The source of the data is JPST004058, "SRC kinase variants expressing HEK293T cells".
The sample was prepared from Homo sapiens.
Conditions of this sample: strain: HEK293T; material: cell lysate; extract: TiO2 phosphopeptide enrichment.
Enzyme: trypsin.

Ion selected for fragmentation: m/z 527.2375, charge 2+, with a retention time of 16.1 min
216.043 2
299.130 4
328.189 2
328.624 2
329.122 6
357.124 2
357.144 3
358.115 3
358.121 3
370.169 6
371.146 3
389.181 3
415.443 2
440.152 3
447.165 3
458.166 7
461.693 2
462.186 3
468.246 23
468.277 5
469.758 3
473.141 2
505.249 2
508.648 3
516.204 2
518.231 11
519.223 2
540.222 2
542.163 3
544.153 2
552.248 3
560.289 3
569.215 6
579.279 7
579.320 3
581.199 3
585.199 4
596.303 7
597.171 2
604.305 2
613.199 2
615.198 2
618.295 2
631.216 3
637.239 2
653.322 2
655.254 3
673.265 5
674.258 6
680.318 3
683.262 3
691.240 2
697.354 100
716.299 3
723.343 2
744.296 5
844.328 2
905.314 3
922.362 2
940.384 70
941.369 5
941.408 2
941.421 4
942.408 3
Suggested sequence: LY(ph)TQSAYK, 99%
Mods: phosphorylation on Y2
Calculated monoisotopic mass: 1052.4580 Da
Explained intensity: 67%
Cleavages seen: 6 of 7
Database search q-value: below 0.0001
Species: Homo sapiens
Observed mass: 1052.460 Da
Residues whose order the peaks leave open: Y7-K8
Peak identities: imm(Y(ph)) (216.04); a2 (329.12); b2 (357.12); b3-H2O (440.15); b3 (458.17); y7-H2O++ (461.69); y7-NH3++ (462.19); y4 (468.25); internal Y(ph)TQ (473.14); prec-H2O++ (518.23); y5-NH3 (579.28); y5 (596.30); b5-H2O (655.25); b5 (673.27); y6-NH3 (680.32); y6 (697.35); a6 (716.30); b6 (744.30); y7-H2O (922.36); y7 (940.38)